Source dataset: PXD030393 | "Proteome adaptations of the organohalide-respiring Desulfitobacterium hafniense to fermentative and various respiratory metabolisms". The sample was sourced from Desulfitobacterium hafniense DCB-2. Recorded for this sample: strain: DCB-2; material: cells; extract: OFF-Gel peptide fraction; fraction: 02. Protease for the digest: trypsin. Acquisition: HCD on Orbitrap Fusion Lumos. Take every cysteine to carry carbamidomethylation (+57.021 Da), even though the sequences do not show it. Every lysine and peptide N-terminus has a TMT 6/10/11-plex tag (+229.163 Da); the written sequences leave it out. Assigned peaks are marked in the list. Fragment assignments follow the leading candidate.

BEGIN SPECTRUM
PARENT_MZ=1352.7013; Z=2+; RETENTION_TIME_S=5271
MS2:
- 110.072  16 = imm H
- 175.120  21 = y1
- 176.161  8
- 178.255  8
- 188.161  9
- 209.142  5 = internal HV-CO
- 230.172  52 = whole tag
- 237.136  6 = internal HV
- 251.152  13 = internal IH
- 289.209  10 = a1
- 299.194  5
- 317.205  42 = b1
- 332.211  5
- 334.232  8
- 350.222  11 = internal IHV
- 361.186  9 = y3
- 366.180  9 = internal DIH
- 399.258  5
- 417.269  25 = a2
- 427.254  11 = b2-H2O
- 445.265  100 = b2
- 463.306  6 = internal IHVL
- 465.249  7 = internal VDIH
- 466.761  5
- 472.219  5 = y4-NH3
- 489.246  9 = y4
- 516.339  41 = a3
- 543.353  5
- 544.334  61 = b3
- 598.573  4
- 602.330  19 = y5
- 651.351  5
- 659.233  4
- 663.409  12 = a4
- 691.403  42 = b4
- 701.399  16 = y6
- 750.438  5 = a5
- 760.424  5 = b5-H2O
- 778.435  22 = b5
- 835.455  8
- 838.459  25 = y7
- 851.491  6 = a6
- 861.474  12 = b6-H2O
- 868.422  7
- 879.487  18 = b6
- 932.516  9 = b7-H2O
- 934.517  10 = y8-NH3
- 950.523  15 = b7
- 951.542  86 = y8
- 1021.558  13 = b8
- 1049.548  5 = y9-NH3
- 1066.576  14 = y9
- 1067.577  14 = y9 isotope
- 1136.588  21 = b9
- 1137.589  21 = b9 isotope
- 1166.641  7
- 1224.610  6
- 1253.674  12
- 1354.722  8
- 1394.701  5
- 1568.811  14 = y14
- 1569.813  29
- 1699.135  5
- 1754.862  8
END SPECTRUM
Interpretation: SQVFSTAADSQTSVDIHVLQGER
Confidence: confident
Chemical formula: C112[13C]4H187N32[15N]O41
Explained intensity: 84%
Backbone bonds with an ion: 17 of 22
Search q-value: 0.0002
Protein match: Chaperone protein DnaK (dnaK, B8FUN4)
Protein positions: 394-416